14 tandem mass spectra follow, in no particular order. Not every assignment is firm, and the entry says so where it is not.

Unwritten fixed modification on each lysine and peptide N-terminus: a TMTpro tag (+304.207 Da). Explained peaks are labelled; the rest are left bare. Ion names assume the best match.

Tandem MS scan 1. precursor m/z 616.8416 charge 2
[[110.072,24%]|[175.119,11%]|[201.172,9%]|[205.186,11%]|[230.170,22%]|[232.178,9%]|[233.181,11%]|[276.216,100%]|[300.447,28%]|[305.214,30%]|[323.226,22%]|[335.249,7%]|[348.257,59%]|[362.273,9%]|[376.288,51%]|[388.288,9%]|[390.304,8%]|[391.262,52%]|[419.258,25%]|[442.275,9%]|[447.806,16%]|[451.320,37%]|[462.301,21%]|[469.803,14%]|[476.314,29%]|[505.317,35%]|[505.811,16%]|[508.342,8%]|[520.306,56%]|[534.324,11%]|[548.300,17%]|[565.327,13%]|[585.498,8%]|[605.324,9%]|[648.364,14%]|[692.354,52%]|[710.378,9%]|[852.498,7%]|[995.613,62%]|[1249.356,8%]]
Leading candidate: unassigned

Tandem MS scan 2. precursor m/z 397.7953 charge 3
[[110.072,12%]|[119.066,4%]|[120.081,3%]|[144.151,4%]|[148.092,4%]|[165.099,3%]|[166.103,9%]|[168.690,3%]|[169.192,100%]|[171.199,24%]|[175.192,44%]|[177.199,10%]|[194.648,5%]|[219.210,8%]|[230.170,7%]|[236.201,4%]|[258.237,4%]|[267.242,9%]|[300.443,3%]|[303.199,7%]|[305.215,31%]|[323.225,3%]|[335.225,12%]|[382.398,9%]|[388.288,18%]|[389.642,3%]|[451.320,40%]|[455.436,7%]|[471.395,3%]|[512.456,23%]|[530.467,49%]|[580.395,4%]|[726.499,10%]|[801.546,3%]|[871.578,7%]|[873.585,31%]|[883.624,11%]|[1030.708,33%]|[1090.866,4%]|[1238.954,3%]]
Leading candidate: none found

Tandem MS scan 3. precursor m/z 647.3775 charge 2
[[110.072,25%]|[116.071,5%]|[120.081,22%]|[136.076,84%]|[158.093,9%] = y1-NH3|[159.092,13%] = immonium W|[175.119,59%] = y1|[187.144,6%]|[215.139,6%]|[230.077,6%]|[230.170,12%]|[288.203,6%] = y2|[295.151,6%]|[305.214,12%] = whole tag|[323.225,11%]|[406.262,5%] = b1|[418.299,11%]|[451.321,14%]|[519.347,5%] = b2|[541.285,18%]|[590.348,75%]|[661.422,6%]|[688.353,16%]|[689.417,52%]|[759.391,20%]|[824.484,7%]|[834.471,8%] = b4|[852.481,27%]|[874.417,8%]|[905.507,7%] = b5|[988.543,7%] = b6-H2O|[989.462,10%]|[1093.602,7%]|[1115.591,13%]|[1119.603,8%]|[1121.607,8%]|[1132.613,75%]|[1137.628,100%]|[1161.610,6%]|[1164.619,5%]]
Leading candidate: TLEWATIR (0.90)
Precursor error: -0.7 ppm; Residues whose order the peaks leave open: E3-W4

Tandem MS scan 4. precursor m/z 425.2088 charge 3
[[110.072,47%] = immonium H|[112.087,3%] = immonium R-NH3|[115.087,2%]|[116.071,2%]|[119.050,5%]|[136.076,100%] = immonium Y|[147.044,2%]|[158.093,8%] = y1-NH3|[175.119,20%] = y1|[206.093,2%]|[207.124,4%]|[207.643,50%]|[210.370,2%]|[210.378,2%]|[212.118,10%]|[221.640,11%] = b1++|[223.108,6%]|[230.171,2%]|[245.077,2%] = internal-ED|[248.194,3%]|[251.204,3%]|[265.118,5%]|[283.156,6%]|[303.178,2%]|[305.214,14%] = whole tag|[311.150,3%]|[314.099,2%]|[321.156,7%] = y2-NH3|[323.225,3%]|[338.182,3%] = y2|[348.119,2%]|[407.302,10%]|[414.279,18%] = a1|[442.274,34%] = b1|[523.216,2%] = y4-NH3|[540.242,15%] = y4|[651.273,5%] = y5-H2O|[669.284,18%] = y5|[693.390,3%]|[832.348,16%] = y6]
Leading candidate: HYEDSYR (0.90)
Precursor error: -1.1 ppm; Residues whose order the peaks leave open: D4-S5

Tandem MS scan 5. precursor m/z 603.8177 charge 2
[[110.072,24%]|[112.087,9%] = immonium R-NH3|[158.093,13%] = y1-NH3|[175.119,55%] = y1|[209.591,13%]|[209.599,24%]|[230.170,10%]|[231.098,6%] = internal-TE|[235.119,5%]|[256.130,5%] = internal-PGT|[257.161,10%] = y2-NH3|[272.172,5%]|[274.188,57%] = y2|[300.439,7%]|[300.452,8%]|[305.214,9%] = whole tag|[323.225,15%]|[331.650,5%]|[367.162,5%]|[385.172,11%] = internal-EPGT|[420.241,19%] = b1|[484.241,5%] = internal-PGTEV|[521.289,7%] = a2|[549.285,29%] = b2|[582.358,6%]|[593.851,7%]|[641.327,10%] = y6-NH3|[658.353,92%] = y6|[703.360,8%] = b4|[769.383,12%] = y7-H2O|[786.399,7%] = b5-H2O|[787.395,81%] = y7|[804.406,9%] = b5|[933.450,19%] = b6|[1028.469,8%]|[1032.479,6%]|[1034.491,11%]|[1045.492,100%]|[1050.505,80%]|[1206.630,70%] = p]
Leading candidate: DEPGTEVR (0.90)
Precursor error: -0.4 ppm; Residues whose order the peaks leave open: P3-G4

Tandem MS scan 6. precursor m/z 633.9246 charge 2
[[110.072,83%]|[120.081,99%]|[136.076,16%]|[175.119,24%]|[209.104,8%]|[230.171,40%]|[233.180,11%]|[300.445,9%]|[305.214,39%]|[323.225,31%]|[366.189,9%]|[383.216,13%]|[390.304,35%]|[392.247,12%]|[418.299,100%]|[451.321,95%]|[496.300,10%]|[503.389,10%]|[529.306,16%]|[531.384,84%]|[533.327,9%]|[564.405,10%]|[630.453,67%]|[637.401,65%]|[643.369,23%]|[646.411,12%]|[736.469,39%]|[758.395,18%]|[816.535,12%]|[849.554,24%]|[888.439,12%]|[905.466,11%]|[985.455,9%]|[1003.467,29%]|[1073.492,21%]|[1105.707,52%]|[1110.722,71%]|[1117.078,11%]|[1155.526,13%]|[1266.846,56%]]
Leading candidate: unassigned

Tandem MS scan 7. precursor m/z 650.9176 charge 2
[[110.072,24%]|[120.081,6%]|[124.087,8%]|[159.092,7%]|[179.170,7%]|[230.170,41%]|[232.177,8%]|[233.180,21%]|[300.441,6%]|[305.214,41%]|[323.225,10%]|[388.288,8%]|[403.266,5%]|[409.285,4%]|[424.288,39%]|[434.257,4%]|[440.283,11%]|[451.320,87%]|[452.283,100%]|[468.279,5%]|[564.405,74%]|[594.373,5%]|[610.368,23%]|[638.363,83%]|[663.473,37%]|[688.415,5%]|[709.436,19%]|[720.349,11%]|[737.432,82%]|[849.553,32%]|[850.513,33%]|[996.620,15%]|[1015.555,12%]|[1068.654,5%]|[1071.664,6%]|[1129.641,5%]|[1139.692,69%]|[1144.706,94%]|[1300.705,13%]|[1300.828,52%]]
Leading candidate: unassigned

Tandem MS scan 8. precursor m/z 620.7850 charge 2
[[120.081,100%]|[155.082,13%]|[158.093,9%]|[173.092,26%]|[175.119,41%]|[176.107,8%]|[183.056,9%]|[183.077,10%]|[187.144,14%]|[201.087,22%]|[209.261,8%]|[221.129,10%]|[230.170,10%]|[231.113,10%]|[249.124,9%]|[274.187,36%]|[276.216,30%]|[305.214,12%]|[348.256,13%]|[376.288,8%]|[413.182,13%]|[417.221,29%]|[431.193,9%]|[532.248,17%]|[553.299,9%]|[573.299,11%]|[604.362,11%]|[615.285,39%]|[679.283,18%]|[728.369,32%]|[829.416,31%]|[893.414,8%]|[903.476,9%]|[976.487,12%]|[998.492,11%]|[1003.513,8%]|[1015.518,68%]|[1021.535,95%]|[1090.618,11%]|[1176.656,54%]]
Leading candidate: not identified

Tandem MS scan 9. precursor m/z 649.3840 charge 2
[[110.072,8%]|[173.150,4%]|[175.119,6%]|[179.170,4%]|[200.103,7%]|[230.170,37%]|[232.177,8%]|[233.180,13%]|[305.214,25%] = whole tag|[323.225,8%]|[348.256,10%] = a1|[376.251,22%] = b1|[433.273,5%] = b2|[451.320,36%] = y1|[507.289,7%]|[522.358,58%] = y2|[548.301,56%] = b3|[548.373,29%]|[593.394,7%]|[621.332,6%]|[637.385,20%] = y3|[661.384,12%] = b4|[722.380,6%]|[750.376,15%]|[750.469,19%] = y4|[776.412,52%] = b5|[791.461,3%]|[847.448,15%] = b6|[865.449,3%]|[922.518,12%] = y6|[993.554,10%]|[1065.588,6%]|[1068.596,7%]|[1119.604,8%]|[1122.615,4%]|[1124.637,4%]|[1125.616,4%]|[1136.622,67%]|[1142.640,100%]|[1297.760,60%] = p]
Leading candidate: AGDIDAK (0.90)
Precursor error: -0.0 ppm; Residues whose order the peaks leave open: none

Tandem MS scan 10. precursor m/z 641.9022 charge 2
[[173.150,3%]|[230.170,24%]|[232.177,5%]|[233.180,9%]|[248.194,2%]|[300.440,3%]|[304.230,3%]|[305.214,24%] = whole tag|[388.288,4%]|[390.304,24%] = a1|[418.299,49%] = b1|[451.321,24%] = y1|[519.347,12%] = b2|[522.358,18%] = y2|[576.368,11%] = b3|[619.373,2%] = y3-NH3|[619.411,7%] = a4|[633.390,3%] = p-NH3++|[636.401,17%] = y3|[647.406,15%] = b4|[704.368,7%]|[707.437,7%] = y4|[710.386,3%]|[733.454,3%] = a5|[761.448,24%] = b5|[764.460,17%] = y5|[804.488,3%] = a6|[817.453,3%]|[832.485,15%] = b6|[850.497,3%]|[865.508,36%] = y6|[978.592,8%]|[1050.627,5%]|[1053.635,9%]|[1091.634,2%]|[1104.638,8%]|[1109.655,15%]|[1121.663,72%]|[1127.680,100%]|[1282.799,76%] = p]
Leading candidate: ITGANAK (0.90)
Precursor error: -0.3 ppm; Residues whose order the peaks leave open: none

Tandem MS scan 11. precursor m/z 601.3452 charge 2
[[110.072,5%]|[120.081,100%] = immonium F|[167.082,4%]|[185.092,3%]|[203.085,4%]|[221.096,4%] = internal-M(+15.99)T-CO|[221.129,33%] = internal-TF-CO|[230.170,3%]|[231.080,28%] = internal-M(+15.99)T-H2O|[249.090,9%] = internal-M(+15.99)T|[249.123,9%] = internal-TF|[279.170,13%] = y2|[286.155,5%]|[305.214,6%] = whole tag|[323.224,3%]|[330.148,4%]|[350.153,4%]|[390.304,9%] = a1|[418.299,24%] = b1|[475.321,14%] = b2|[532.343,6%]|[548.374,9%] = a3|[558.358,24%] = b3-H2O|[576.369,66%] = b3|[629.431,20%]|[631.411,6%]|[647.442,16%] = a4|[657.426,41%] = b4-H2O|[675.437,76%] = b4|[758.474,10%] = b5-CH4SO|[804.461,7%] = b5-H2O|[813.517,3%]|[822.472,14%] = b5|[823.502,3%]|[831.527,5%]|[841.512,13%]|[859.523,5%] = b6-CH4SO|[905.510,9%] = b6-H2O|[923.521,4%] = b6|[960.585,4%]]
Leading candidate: IGTVM(+15.99)TFL (0.85) / something else (0.15)
Precursor error: +0.8 ppm; Residues whose order the peaks leave open: F7-L8

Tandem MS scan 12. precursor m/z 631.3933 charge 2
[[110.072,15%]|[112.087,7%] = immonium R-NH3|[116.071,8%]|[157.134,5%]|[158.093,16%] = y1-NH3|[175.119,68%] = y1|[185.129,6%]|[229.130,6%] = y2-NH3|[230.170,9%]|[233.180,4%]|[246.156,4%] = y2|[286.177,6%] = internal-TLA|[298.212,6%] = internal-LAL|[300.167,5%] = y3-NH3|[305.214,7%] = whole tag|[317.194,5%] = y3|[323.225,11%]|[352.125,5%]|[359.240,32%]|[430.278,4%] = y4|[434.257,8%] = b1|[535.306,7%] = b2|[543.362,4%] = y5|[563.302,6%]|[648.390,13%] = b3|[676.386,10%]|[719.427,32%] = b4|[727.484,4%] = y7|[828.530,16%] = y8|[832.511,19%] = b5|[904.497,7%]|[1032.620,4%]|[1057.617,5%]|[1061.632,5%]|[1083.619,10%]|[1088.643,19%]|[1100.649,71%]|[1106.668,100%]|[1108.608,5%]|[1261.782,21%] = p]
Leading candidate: ETLALLAAR (0.99)
Precursor error: -0.5 ppm; Residues whose order the peaks leave open: none

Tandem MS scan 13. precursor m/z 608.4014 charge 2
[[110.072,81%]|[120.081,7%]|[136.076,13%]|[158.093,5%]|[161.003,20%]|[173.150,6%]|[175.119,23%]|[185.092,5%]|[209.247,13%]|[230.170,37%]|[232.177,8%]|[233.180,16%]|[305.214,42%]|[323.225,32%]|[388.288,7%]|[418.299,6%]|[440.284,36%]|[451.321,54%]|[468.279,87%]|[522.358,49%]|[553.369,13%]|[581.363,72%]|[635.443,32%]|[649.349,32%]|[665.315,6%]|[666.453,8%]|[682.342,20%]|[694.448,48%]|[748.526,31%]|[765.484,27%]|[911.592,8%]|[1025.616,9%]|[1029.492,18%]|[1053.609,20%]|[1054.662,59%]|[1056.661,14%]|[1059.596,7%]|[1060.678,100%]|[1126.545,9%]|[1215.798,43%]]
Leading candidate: no reliable match

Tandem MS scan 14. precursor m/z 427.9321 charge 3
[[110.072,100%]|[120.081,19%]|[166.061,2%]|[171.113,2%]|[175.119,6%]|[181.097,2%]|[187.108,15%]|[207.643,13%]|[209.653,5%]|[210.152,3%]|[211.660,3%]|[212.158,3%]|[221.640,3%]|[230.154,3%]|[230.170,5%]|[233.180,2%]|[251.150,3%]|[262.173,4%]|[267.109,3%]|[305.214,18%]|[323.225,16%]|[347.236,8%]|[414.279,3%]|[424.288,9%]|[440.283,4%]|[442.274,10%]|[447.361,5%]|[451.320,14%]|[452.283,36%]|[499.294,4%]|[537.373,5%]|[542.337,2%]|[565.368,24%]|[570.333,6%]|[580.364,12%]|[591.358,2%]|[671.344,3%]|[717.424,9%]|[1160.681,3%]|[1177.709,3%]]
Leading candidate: no confident match

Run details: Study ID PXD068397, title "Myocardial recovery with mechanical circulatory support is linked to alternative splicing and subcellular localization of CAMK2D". The sample was prepared from Homo sapiens. The study seeks molecular signatures of myocardial recovery (reverse remodeling) after left ventricular assist device support in heart failure. Paired pre- and post-LVAD myocardial samples from responders and non-responders, plus non-failing control hearts, were profiled by RNA-seq and TMT proteomics and phosphoproteomics, with follow-up in rodent cardiomyocytes and engineered heart tissues. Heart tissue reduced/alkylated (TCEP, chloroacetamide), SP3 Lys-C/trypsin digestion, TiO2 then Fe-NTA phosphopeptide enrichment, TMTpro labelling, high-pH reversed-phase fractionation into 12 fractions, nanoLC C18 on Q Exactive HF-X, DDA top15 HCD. Protein digestion was performed with trypsin. Mass spectrometer used: Q Exactive HF-X. Where isotope peaks gave a fragment's charge, it was converted to its singly charged m/z.